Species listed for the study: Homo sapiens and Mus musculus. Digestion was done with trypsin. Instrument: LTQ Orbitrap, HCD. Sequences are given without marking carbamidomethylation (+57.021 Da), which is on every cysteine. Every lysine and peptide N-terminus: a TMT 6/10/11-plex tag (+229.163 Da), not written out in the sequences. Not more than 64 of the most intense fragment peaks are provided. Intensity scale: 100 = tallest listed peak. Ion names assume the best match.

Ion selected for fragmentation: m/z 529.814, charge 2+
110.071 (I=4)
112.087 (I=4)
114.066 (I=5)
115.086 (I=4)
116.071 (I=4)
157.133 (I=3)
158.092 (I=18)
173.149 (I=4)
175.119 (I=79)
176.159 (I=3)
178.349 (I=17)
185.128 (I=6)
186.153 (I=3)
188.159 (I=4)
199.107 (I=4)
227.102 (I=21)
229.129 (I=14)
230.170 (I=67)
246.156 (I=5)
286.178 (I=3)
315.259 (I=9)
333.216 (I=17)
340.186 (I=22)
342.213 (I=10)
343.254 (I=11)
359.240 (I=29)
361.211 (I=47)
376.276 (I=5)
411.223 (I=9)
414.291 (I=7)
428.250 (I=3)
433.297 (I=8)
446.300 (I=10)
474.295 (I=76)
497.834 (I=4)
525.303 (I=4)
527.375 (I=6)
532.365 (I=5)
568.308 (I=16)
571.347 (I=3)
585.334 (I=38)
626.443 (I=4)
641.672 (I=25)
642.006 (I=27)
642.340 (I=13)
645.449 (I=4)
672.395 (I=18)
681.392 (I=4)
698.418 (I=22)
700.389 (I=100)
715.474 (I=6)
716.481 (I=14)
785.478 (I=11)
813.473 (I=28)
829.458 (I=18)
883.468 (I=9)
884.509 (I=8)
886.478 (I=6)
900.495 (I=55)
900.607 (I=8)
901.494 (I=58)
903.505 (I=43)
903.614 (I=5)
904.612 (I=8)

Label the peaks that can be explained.
175.119 (y1 +R), 246.156 (y2 +A), 359.240 (y3 +L), 585.334 (y5 +PE), 698.418 (y6 +L), 361.211 (b1 +M), 474.295 (b2 +L), 571.347 (b3 +P), 700.389 (b4 +E), 813.473 (b5 +L), 884.509 (b6 +A), 158.092 (y1-NH3), 229.129 (y2-NH3), 342.213 (y3-NH3), 568.308 (y5-NH3), 681.392 (y6-NH3), 333.216 (a1), 446.300 (a2), 672.395 (a4), 785.478 (a5), 157.133 (int. LA-CO), 185.128 (int. LA), 199.107 (int. PE-CO), 227.102 (int. PE), 340.186 (int. LPE), 411.223 (int. PELA), 112.087 (R-NH3 immonium), 230.170 (intact tag)

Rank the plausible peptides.
MLPELAR (0.99)

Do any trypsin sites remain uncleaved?
It has none.

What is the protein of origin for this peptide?
Stabilin-1 (Stab1, Q8R4Y4, Mus musculus), residues 1048 to 1054.

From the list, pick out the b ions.
b1, b2, b3, b4, b5 and b6.

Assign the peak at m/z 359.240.
The identity of the m/z 359.240 peak is y3: the last 3 residues (LAR), charge 1+.